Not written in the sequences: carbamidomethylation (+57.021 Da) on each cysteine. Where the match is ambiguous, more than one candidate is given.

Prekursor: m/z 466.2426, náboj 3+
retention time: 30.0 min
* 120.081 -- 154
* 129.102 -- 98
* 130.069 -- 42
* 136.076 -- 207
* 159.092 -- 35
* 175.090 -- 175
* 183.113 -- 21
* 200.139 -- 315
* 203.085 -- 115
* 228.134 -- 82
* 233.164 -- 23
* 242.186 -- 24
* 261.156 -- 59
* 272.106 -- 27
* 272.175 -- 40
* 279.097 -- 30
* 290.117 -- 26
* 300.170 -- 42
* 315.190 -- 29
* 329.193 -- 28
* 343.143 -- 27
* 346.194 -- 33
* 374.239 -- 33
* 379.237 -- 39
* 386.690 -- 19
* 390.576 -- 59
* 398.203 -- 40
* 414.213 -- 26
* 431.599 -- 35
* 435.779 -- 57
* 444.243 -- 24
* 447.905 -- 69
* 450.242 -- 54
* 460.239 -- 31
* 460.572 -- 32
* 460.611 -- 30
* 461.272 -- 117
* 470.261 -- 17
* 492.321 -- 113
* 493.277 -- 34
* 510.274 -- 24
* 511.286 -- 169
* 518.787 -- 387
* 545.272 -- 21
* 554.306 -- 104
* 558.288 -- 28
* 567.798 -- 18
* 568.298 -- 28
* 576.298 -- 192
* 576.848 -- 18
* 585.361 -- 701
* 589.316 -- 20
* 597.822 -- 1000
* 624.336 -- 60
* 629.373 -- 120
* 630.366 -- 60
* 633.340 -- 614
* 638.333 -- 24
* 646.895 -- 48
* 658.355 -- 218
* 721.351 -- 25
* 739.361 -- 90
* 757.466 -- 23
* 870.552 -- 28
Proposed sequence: MASAPWPERVPR
Reliability: 99%
Runners-up: none close
PTMs: none
Molecular formula: C62H97N19O16S
Error: -1.6 ppm
Neutral mass: 1395.706 Da
Order not fixed by the main ion series: W6-V10, P11-R12
Fragment assignments:
* 120.081 -- 154 = unknown
* 129.102 -- 98 = unknown
* 130.069 -- 42 = unknown
* 136.076 -- 207 = unknown
* 159.092 -- 35 = imm(W)
* 175.090 -- 175 = a2
* 183.113 -- 21 = unknown
* 200.139 -- 315 = unknown
* 203.085 -- 115 = b2
* 228.134 -- 82 = unknown
* 233.164 -- 23 = unknown
* 242.186 -- 24 = unknown
* 261.156 -- 59 = unknown
* 272.106 -- 27 = b3-H2O
* 272.175 -- 40 = y2
* 279.097 -- 30 = unknown
* 290.117 -- 26 = b3
* 300.170 -- 42 = unknown
* 315.190 -- 29 = unknown
* 329.193 -- 28 = unknown
* 343.143 -- 27 = b4-H2O
* 346.194 -- 33 = unknown
* 374.239 -- 33 = unknown
* 379.237 -- 39 = unknown
* 386.690 -- 19 = unknown
* 390.576 -- 59 = unknown
* 398.203 -- 40 = unknown
* 414.213 -- 26 = unknown
* 431.599 -- 35 = unknown
* 435.779 -- 57 = unknown
* 444.243 -- 24 = unknown
* 447.905 -- 69 = unknown
* 450.242 -- 54 = unknown
* 460.239 -- 31 = precursor-H2O³⁺
* 460.572 -- 32 = precursor-NH3³⁺
* 460.611 -- 30 = unknown
* 461.272 -- 117 = unknown
* 470.261 -- 17 = y7²⁺
* 492.321 -- 113 = unknown
* 493.277 -- 34 = unknown
* 510.274 -- 24 = y8-NH3²⁺
* 511.286 -- 169 = unknown
* 518.787 -- 387 = y8²⁺
* 545.272 -- 21 = unknown
* 554.306 -- 104 = y9²⁺
* 558.288 -- 28 = unknown
* 567.798 -- 18 = unknown
* 568.298 -- 28 = unknown
* 576.298 -- 192 = unknown
* 576.848 -- 18 = unknown
* 585.361 -- 701 = unknown
* 589.316 -- 20 = unknown
* 597.822 -- 1000 = y10²⁺
* 624.336 -- 60 = y11-H2O²⁺
* 629.373 -- 120 = unknown
* 630.366 -- 60 = unknown
* 633.340 -- 614 = y11²⁺
* 638.333 -- 24 = unknown
* 646.895 -- 48 = unknown
* 658.355 -- 218 = unknown
* 721.351 -- 25 = unknown
* 739.361 -- 90 = unknown
* 757.466 -- 23 = unknown
* 870.552 -- 28 = unknown

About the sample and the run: Dissociation method: HCD. Sample: chemically synthesised peptides.